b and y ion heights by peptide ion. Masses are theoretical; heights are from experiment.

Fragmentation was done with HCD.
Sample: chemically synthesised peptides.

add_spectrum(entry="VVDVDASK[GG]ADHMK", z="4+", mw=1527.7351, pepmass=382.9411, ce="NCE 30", mz=[147.1128, 199.1441, 278.1533, 301.1418, 314.1711, 415.2122, 422.2107, 465.7267, 501.2453, 530.2391, 558.7587, 601.2762, 608.2930, 665.8065, 843.4141, 930.4462, 1001.4833, 1116.5103], intensity=[55, 31, 39, 11, 59, 49, 24, 47, 43, 51, 56, 100, 16, 13, 27, 33, 11, 15], annotation=["y1", "b2", "y2", "y5 2+", "b3", "y3", "y6 2+", "y7 2+", "y8 2+", "y4", "y9 2+", "y5", "y10 2+", "y11 2+", "y6", "y7", "y8", "y9"])

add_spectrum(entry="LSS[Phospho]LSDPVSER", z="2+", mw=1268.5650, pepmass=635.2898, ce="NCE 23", mz=[175.1190, 201.1234, 304.1616, 368.1217, 391.1936, 490.2620, 568.2378, 578.7477, 587.3148, 683.2648, 702.3417, 789.3737, 879.3859, 902.4578, 1069.4562, 1156.4882], intensity=[7, 23, 3, 12, 24, 5, 4, 19, 100, 33, 43, 97, 7, 19, 26, 10], annotation=["y1", "b2", "y2", "b3", "y3", "y4", "b5", "y10 2+", "y5", "b6", "y6", "y7", "b8", "y8", "y9", "y10"])

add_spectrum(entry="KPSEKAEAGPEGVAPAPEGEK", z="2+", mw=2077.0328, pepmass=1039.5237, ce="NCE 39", mz=[147.1128, 226.1550, 333.1768, 442.2296, 462.2195, 559.2722, 570.3246, 591.2935, 630.3093, 641.3617, 727.3621, 770.4043, 798.3992, 841.4414, 898.4629, 954.4891, 1124.5582, 1180.5845, 1181.5797, 1237.6060, 1280.6481, 1308.6431, 1351.6852, 1519.7751], intensity=[11, 10, 34, 15, 8, 100, 6, 4, 14, 4, 49, 10, 22, 8, 6, 6, 3, 6, 4, 5, 7, 3, 8, 3], annotation=["y1", "b2", "y3", "b4", "y4", "y5", "b5", "b12 2+", "y6", "b6", "y7", "b7", "y8", "b8", "b9", "y10", "b11", "y12", "b12", "y13", "b13", "y14", "b14", "b16"])

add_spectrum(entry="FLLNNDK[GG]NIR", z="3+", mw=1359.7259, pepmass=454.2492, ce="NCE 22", mz=[175.1190, 261.1598, 288.2030, 322.6956, 374.2438, 380.2090, 402.2459, 437.2305, 494.2520, 550.7940, 607.3360, 644.3839, 759.4108, 873.4537, 987.4966], intensity=[4, 17, 2, 2, 1, 3, 8, 6, 17, 100, 23, 3, 2, 4, 2], annotation=["y1", "b2", "y2", "y4 2+", "b3", "y5 2+", "y3", "y6 2+", "y7 2+", "y8 2+", "y9 2+", "y4", "y5", "y6", "y7"])

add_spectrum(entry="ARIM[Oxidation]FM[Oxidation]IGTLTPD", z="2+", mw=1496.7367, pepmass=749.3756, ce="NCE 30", mz=[231.0975, 332.1452, 391.6880, 448.2301, 476.7408, 488.2650, 527.2646, 634.3305, 635.3334, 782.3688, 895.4528, 952.4743, 1053.5220, 1166.6061, 1267.6537], intensity=[100, 14, 4, 4, 3, 2, 6, 7, 2, 5, 6, 3, 10, 9, 25], annotation=["y2", "y3", "b6 2+", "b7 2+", "b8 2+", "b4", "b9 2+", "b11 2+", "b5", "b6", "b7", "b8", "b9", "b10", "b11"])

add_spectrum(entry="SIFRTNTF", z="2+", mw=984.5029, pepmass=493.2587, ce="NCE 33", mz=[166.0863, 201.1234, 267.1339, 504.2929, 605.3406, 638.3256, 719.3835, 785.3940, 820.4312], intensity=[25, 12, 8, 5, 2, 12, 21, 100, 11], annotation=["y1", "b2", "y2", "b4", "b5", "y5", "b6", "y6", "b7"])

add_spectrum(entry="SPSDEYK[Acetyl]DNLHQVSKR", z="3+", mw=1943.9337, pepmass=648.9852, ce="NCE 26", mz=[175.1190, 185.0921, 272.1241, 377.7196, 387.1510, 390.2459, 489.3144, 491.2831, 516.1936, 548.7965, 617.3729, 633.8493, 664.7913, 679.2570, 715.3810, 728.8206, 754.4318, 779.9023, 837.4157, 880.9318, 885.9183, 929.4581, 964.3894, 981.5588, 1096.5858], intensity=[6, 20, 5, 3, 7, 4, 5, 9, 5, 10, 6, 23, 3, 2, 38, 3, 6, 27, 40, 100, 5, 4, 2, 1, 1], annotation=["y1", "b2", "b3", "y6 2+", "b4", "y3", "y4", "y8 2+", "b5", "y9 2+", "y5", "y10 2+", "b11 2+", "b6", "y11 2+", "b12 2+", "y6", "y12 2+", "y13 2+", "y14 2+", "b15 2+", "y15 2+", "b8", "y8", "y9"])

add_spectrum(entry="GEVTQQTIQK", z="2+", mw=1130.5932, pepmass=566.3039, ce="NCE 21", mz=[147.1128, 187.0713, 275.1714, 286.1397, 373.2138, 387.1874, 388.2554, 423.7376, 473.2718, 489.3031, 515.2460, 537.7931, 617.3617, 643.3046, 744.3522, 745.4203, 846.4680, 857.4363, 945.5364, 985.4949], intensity=[28, 46, 25, 45, 4, 28, 13, 30, 80, 30, 11, 3, 38, 12, 8, 44, 100, 11, 25, 16], annotation=["y1", "b2", "y2", "b3", "y6 2+", "b4", "y3", "y7 2+", "y8 2+", "y4", "b5", "y9 2+", "y5", "b6", "b7", "y6", "y7", "b8", "y8", "b9"])

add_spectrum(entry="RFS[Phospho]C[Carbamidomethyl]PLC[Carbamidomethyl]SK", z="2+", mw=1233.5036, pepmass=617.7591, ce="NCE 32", mz=[147.1128, 234.1448, 304.1768, 394.1755, 604.3123, 631.2058, 764.3430, 841.3427, 1001.3733], intensity=[78, 96, 42, 100, 39, 34, 22, 45, 13], annotation=["y1", "y2", "b2", "y3", "y5", "b4", "y6", "b6", "b7"])

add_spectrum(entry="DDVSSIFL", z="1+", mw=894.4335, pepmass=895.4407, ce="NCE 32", mz=[231.0612, 279.1703, 330.1296, 392.2544, 417.1616, 504.1936, 617.2777, 764.3461], intensity=[22, 32, 100, 2, 22, 10, 5, 2], annotation=["b2", "y2", "b3", "y3", "b4", "b5", "b6", "b7"])